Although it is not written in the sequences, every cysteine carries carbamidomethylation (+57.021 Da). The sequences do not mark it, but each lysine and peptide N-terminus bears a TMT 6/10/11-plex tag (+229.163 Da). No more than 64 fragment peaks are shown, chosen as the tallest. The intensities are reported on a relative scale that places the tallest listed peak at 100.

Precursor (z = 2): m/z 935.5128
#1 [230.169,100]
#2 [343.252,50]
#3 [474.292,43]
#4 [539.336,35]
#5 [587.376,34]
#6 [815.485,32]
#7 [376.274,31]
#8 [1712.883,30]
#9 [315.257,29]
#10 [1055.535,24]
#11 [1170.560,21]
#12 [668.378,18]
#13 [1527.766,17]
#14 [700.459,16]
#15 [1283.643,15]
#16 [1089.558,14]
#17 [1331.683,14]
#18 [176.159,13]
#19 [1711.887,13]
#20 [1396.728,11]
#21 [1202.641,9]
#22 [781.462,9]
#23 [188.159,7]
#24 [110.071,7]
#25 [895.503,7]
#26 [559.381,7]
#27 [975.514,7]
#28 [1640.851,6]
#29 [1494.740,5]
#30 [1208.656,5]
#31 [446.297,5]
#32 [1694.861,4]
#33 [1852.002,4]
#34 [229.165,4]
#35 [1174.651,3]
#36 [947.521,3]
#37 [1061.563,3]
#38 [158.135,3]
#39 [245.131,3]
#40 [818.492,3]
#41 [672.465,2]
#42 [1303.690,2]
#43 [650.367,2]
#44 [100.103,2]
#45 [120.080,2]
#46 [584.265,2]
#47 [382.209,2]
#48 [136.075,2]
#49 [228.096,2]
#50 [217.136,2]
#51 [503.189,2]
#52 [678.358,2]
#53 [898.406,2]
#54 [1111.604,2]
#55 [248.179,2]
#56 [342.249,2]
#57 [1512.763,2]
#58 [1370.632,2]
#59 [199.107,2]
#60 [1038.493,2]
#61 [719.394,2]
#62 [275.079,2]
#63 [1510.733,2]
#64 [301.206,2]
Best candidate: IMLLDCNLEYK (firm, 99%)
Chemical formula: C78[13C]8H142N16[15N]2O23S2; Error: -1.9 ppm; Share of listed intensity explained: 82%; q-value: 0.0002; Observed mass: 1869.011 Da; Residues whose order the peaks leave open: none
Peak assignments: 136.075 imm Y | 217.136 internal-ML-CO | 230.169 whole tag | 245.131 internal-ML | 275.079 internal-CN | 315.257 a1 | 343.252 b1 | 376.274 y1 | 446.297 a2 | 474.292 b2 | 503.189 internal-LDCN | 539.336 y2 | 559.381 a3 | 587.376 b3 | 650.367 y3-H2O | 668.378 y3 | 672.465 a4 | 700.459 b4 | 781.462 y4 | 815.485 b5 | 895.503 y5 | 947.521 a6 | 975.514 b6 | 1055.535 y6 | 1061.563 a7 | 1089.558 b7 | 1170.560 y7 | 1174.651 a8 | 1202.641 b8 | 1283.643 y8 | 1303.690 a9 | 1331.683 b9 | 1396.728 y9 | 1494.740 b10 | 1510.733 y10-NH3 | 1527.766 y10

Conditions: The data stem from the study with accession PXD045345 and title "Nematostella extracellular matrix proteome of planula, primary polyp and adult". Sample origin: Nematostella vectensis. Mesoglea decellularized with N-lauryl-sarcosinate and water washes; proteins solubilized in 1 M DTT at 90 °C, TCA precipitated, SP3 trypsin digestion, TMT10plex labelling pooled as TMT9plex, offline high pH RP fractionation, LC-MS/MS on Q Exactive. Sample conditions: material: decellularized mesoglea (extracellular matrix). Digest: trypsin. Spectra from Q Exactive.